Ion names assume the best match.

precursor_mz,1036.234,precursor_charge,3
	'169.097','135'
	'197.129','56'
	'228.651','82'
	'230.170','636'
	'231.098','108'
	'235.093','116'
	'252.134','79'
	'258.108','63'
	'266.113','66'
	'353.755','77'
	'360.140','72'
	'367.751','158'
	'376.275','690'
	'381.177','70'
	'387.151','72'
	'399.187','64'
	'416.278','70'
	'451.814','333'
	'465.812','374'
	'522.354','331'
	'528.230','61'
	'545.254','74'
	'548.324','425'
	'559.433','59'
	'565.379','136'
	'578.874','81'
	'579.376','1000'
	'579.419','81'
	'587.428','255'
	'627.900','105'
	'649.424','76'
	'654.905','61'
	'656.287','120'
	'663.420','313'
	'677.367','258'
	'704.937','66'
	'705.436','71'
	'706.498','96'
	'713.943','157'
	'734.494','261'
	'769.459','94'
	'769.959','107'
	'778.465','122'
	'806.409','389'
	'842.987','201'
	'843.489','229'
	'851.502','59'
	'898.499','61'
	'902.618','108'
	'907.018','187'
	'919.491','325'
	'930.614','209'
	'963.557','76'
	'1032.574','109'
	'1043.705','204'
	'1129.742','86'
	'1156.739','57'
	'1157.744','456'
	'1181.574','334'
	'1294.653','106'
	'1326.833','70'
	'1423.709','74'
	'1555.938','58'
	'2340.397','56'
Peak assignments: int PA (169.097) | int PV (197.129) | whole tag (230.170) | int TE (231.098) | int EQ (258.108) | int TEE (360.140) | b2^2 (367.751) | y1 (376.275) | int EEQ (387.151) | int PATE (399.187) | b3^2 (416.278) | b4^2 (465.812) | b5^2 (522.354) | int PATEE (528.230) | y3 (548.324) | a1 (559.433) | b6^2 (579.376) | b1 (587.428) | b7^2 (627.900) | b8-NH3^2 (654.905) | int PATEEQ (656.287) | b8^2 (663.420) | y4 (677.367) | b9-H2O^2 (704.937) | b9-NH3^2 (705.436) | a2 (706.498) | b9^2 (713.943) | b2 (734.494) | b10-H2O^2 (769.459) | b10-NH3^2 (769.959) | b10^2 (778.465) | y5 (806.409) | b11^2 (842.987) | b11^2 isotope (843.489) | b12-NH3^2 (898.499) | a4 (902.618) | b12^2 (907.018) | y6 (919.491) | b4 (930.614) | b13^2 (963.557) | y7 (1032.574) | b5 (1043.705) | a6 (1129.742) | b6 (1157.744) | y8 (1181.574) | y9 (1294.653)
Best match: [+229.1629]-K[+229.1629]FPVLNPATEEQIC[+45.9877]LIEEGDK[+229.1629] (near certain, 99%)
Monoisotopic mass: 3105.6699 Da
Precursor neutral mass: 3105.680 Da

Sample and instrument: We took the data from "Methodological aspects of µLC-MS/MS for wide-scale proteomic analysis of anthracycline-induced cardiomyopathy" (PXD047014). Origin (species): Oryctolagus cuniculus. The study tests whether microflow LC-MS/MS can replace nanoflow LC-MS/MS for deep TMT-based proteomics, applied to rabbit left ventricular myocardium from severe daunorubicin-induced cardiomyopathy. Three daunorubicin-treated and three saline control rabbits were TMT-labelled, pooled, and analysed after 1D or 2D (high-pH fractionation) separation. Recorded for this sample: strain: New Zealand White; material: left ventricular myocardium; tmt channels: daunorubicin-treated and saline control, 3 animals each. Enzymatic digestion was performed using trypsin. Peptides were fragmented with HCD and the spectra were recorded on Q Exactive.